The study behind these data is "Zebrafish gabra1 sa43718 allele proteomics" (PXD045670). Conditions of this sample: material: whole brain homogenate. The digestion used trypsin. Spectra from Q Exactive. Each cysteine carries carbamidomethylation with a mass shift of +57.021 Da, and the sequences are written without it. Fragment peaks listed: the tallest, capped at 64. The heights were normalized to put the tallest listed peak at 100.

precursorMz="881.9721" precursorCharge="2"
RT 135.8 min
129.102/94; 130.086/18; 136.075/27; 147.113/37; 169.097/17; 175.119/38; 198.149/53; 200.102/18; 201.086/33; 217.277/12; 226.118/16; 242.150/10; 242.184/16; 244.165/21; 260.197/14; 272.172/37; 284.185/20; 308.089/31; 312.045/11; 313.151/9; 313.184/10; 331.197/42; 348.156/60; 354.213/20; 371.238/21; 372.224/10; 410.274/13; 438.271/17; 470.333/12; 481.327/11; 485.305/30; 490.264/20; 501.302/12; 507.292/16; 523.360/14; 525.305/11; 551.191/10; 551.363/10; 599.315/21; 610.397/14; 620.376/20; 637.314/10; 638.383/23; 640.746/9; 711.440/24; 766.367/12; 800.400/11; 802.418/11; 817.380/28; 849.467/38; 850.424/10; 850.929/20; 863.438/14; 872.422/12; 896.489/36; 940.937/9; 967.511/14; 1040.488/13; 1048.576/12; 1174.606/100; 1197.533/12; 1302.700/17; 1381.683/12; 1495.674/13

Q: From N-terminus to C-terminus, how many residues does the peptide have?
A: 15 residues long.

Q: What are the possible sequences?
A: EAFLKPAYTEQPQIK 99%

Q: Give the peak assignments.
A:
m/z 1174.606: y10
m/z 129.102: y1-H2O
m/z 348.156: b3
m/z 147.113: y1
m/z 201.086: b2
m/z 485.305: y4
m/z 136.075: Y immonium
m/z 130.086: y1-NH3
m/z 1302.700: y11
m/z 242.184: y2-H2O
m/z 260.197: y2
m/z 410.274: int. LKPA
m/z 800.400: b14-NH3^2+